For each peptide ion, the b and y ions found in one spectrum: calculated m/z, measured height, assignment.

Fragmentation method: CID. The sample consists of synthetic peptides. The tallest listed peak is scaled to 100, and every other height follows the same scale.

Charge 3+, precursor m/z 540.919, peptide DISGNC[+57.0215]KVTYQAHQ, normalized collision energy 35
178.090	1	y3 2+
229.118	7	b2
242.119	1	y4 2+
284.135	1	y2
316.150	1	b3
323.651	1	y5 2+
355.172	2	y3
373.172	1	b4
374.175	2	y6 2+
388.174	1	b7 2+
423.709	2	y7 2+
437.708	2	b8 2+
483.231	2	y4
487.215	1	b5
487.756	1	y8 2+
488.232	3	b9 2+
567.772	1	y9 2+
569.763	1	b10 2+
624.793	1	y10 2+
633.793	2	b11 2+
646.294	5	y5
647.245	2	b6
653.304	8	y11 2+
669.311	1	b12 2+
696.820	100	y12 2+
737.841	1	b13 2+
747.342	5	y6
753.362	1	y13 2+
775.340	1	b7
846.410	1	y7
874.409	1	b8
974.505	1	y8
975.456	1	b9
1134.536	1	y9
1138.520	1	b10
1248.579	1	y10
1266.578	1	b11
1337.615	1	b12

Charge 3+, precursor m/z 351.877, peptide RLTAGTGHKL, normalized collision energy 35
132.102	29	y1
186.124	1	b3 2+
199.132	6	y3 2+
221.642	1	b4 2+
227.642	16	y4 2+
250.153	5	b5 2+
260.197	29	y2
270.192	9	b2
278.166	50	y5 2+
300.677	9	b6 2+
306.677	40	y6 2+
329.188	1	b7 2+
342.195	9	y7 2+
371.240	24	b3
392.719	4	y8 2+
397.256	24	y3
442.277	47	b4
449.261	2	y9 2+
454.277	70	y4
461.764	100	b9 2+
499.299	46	b5
555.325	11	y5
600.346	5	b6
612.346	12	y6
657.368	4	b7
683.383	2	y7
784.431	1	y8
794.427	1	b8

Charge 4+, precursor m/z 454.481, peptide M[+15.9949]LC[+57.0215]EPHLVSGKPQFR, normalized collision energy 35
175.119	5	y1
244.810	4	y6 3+
261.127	30	b2
274.153	28	y4 2+
322.187	3	y2
338.200	9	y5 2+
344.538	8	y9 3+
366.711	9	y6 2+
392.659	22	b6 2+
410.227	27	y7 2+
421.157	12	b3
449.202	12	b7 2+
450.246	2	y3
459.761	100	y8 2+
465.589	10	y12 3+
498.736	5	b8 2+
516.303	60	y9 2+
547.299	30	y4
547.602	30	b14 3+
550.200	63	b4
556.628	50	y14 3+
584.833	5	y10 2+
633.359	62	y11 2+
634.810	17	b11 2+
647.253	3	b5
675.394	3	y5
683.336	2	b12 2+
697.881	5	y12 2+
732.415	1	y6
747.366	1	b13 2+
777.896	2	y13 2+
784.312	4	b6
819.447	2	y7
834.438	1	y14 2+
918.516	1	y8
996.464	1	b8
1031.600	1	y9
1140.518	1	b10

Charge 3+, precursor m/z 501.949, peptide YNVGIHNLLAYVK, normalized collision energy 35
147.113	1	y1
205.126	1	y3 2+
240.644	1	y4 2+
246.181	1	y2
278.114	27	b2
297.186	1	y5 2+
342.677	1	b6 2+
353.729	1	y6 2+
377.182	7	b3
399.698	1	b7 2+
409.245	3	y3
410.750	1	y7 2+
434.203	5	b4
456.240	2	b8 2+
479.279	10	y8 2+
480.282	12	y4
512.782	1	b9 2+
535.821	11	y9 2+
547.287	1	b5
548.301	1	b10 2+
564.332	67	y10 2+
593.366	9	y5
613.866	100	y11 2+
629.833	1	b11 2+
670.888	17	y12 2+
679.367	1	b12 2+
684.346	1	b6
706.450	1	y6
798.389	1	b7
820.493	2	y7
911.473	1	b8
957.552	1	y8
1024.557	1	b9
1070.636	1	y9
1095.595	1	b10
1127.657	1	y10
1258.658	1	b11

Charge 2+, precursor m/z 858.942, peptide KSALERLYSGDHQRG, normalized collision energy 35
287.171	1	b3
360.199	2	y3
378.673	1	y7 2+
400.255	1	b4
460.204	1	y8 2+
481.277	1	b8 2+
497.258	76	y4
529.298	1	b5
553.304	1	b10 2+
594.797	8	y10 2+
610.817	1	b11 2+
612.285	2	y5
659.318	1	y11 2+
669.306	4	y6
679.347	3	b12 2+
685.399	4	b6
715.860	1	y12 2+
743.376	7	b13 2+
756.338	5	y7
794.895	6	y14 2+
798.483	3	b7
919.402	3	y8
961.547	2	b8
1032.486	8	y9
1048.579	1	b9
1105.600	2	b10
1188.587	2	y10
1220.627	100	b11
1317.629	1	y11
1357.686	3	b12
1485.745	1	b13
1501.751	1	y13
1588.783	1	y14

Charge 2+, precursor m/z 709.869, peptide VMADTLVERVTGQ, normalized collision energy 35
204.098	5	y2
231.116	5	b2
302.153	3	b3
305.146	20	y3
345.182	1	y6 2+
404.214	11	y4
417.180	10	b4
451.259	2	y8 2+
508.266	8	b9 2+
518.228	9	b5
557.800	12	b10 2+
559.296	9	y10 2+
560.315	36	y5
594.815	10	y11 2+
608.324	67	b11 2+
631.312	40	b6
636.834	46	b12 2+
660.335	5	y12 2+
689.358	62	y6
730.380	18	b7
788.426	69	y7
859.423	21	b8
901.510	22	y8
1002.558	15	y9
1015.524	30	b9
1114.593	100	b10
1117.585	14	y10
1188.622	21	y11
1215.640	83	b11
1272.662	29	b12
1319.662	1	y12

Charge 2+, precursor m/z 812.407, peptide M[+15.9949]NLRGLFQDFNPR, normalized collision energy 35
262.086	2	b2
272.172	7	y2
351.192	1	b6 2+
375.170	3	b3
386.215	2	y3
388.688	1	y6 2+
424.726	1	b7 2+
462.222	1	y7 2+
518.764	1	y8 2+
531.271	3	b4
533.283	100	y4
546.269	1	b9 2+
547.275	1	y9 2+
588.292	1	b5
619.803	1	b10 2+
625.325	3	y10 2+
648.310	5	y5
676.824	7	b11 2+
701.376	3	b6
725.351	3	b12 2+
738.889	7	y12 2+
776.369	10	y6
848.445	2	b7
923.437	6	y7
976.503	4	b8
1036.521	2	y8
1091.530	59	b9
1093.542	14	y9
1238.599	2	b10
1249.644	1	y10
1352.642	10	b11
1362.728	1	y11
1449.694	3	b12
1476.771	1	y12